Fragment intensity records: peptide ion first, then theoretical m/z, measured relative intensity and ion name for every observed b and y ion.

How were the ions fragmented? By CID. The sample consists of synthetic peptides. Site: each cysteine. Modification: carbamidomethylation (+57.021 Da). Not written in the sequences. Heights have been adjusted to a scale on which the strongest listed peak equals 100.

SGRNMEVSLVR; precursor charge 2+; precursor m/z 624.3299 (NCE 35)
175.1190	3	y1
274.1874	6	y2
287.1896	1	y5²⁺
301.1619	18	b3
338.1476	4	b6²⁺
387.2714	14	y3
415.2048	10	b4
417.2311	5	y7²⁺
431.1978	8	b8²⁺
474.2526	41	y8²⁺
474.3035	41	y4
487.7398	5	b9²⁺
537.2740	4	b10²⁺
546.2453	14	b5
552.3032	16	y9²⁺
573.3719	100	y5
580.8138	17	y10²⁺
675.2879	73	b6
702.4145	53	y6
774.3563	23	b7
833.4550	40	y7
861.3883	33	b8
947.4979	74	y8
974.4724	55	b9
1073.5408	78	b10
1103.5990	1	y9
1160.6205	1	y10

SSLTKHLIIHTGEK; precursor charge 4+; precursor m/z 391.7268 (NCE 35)
147.1128	13	y1
167.0921	1	y3²⁺
175.0713	16	b2
191.0993	1	y5³⁺
217.6159	4	y4²⁺
218.7905	1	b6³⁺
256.4852	1	b7³⁺
259.1526	1	b5²⁺
266.4887	1	y7³⁺
276.1554	1	y2
286.1454	2	y5²⁺
288.1554	2	b3
294.1799	1	b8³⁺
304.1834	3	y8³⁺
327.6821	5	b6²⁺
331.8746	1	b9³⁺
342.6874	5	y6²⁺
349.8697	11	y9³⁺
377.5609	9	b10³⁺
384.2242	7	b7²⁺
389.2031	1	b4
399.2294	3	y7²⁺
411.2434	2	b11³⁺
426.2506	25	y11³⁺
434.2245	10	y4
440.7662	2	b8²⁺
455.7715	11	y8²⁺
463.9453	100	y12³⁺
473.2648	29	b13³⁺
492.9559	30	y13³⁺
497.3082	3	b9²⁺
517.2980	1	b5
524.3009	11	y9²⁺
565.8376	10	b10²⁺
571.2834	4	y5
638.8723	3	y11²⁺
654.3569	2	b6
684.3675	5	y6
695.4142	1	y12²⁺
709.3936	1	b13²⁺
767.4410	1	b7
797.4516	1	y7
880.5251	1	b8
910.5356	1	y8
993.6091	1	b9

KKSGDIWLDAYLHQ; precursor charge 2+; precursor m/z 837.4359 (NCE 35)
257.1972	2	b2
284.1353	7	y2
344.2292	1	b3
397.2194	7	y3
401.2507	1	b4
408.2242	1	b7²⁺
430.2191	1	y7²⁺
516.2776	6	b5
522.2797	1	b9²⁺
523.2587	1	y8²⁺
560.2827	5	y4
579.8007	3	y9²⁺
629.3617	8	b6
631.3198	22	y5
637.3142	3	y10²⁺
639.3299	4	b11²⁺
709.3409	4	y12²⁺
746.3468	22	y6
764.4014	100	b13²⁺
773.3884	50	y13²⁺
815.4410	20	b7
859.4308	6	y7
928.5251	9	b8
1043.5520	21	b9
1045.5101	14	y8
1114.5891	8	b10
1158.5942	14	y9
1273.6212	2	y10
1277.6525	13	b11
1330.6426	3	y11
1390.7366	17	b12
1417.6747	11	y12
1527.7954	9	b13
1545.7697	3	y13

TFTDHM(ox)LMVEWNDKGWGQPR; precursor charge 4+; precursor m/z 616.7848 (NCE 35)
175.1190	1	y1
229.1295	2	y4²⁺
249.1234	13	b2
272.1717	6	y2
315.1630	1	y8³⁺
322.1692	2	y5²⁺
350.1711	3	b3
350.6799	3	y6²⁺
353.1773	1	y9³⁺
375.1498	1	b6²⁺
400.2303	3	y3
415.2037	10	y10³⁺
431.6918	12	b7²⁺
457.2518	11	y4
458.2180	8	y11³⁺
465.1980	4	b4
472.2408	10	y8²⁺
491.2408	18	y12³⁺
497.2121	26	b8²⁺
529.2623	12	y9²⁺
534.9209	8	y13³⁺
546.7463	14	b9²⁺
572.6156	4	y14³⁺
602.2569	26	b5
607.9360	47	b15³⁺
621.6274	1	y15³⁺
622.3020	16	y10²⁺
643.3311	4	y5
667.3137	8	y16³⁺
669.9625	3	b16³⁺
686.8233	72	y11²⁺
688.9696	2	b17³⁺
700.3525	12	y6
704.3073	5	b11²⁺
705.6560	11	y17³⁺
731.6558	5	b18³⁺
736.3575	100	y12²⁺
739.3386	62	y18³⁺
749.2923	3	b6
761.3287	3	b12²⁺
788.3614	7	y19³⁺
801.8777	25	y13²⁺
818.8422	4	b13²⁺
828.4475	5	y7
862.3763	10	b7
882.8896	1	b14²⁺
911.4004	2	b15²⁺
943.4744	5	y8
993.4169	7	b8
1032.9508	1	b17²⁺
1057.5173	1	y9
1092.4852	4	b9
1096.9801	1	b18²⁺
1221.5278	1	b10

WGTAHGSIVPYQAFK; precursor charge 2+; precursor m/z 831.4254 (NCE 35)
244.1080	1	b2
294.1812	4	y2
345.1557	2	b3
349.1562	1	b7²⁺
365.2183	5	y3
416.1928	1	b4
455.2325	1	b9²⁺
483.2764	1	y8²⁺
493.2769	3	y4
503.7589	1	b10²⁺
553.2518	23	b5
555.3031	1	y10²⁺
585.2905	1	b11²⁺
610.2732	8	b6
623.8326	26	y11²⁺
649.3198	2	b12²⁺
656.3402	3	y5
659.3511	6	y12²⁺
684.8384	8	b13²⁺
697.3052	8	b7
709.8750	12	y13²⁺
738.3857	8	y14²⁺
753.3930	100	y6
758.3726	4	b14²⁺
810.3893	30	b8
852.4614	32	y7
909.4577	80	b9
965.5455	16	y8
1006.5105	2	b10
1052.5775	21	y9
1109.5990	73	y10
1169.5739	6	b11
1246.6578	23	y11
1297.6324	10	b12
1317.6949	2	y12
1368.6696	12	b13
1418.7427	1	y13
1475.7642	1	y14
1515.7379	8	b14

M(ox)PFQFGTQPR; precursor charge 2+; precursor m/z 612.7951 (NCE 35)
175.1190	1	y1
245.0954	11	b2
272.1717	27	y2
353.1876	9	y6²⁺
392.1638	14	b3
400.2303	19	y3
417.2169	2	y7²⁺
490.7511	20	y8²⁺
501.2780	11	y4
520.2224	16	b4
539.2775	14	y9²⁺
558.2994	71	y5
667.2908	13	b5
705.3679	100	y6
724.3123	3	b6
825.3600	4	b7
833.4265	44	y7
953.4186	10	b8
980.4948	38	y8
1050.4713	1	b9
1077.5476	10	y9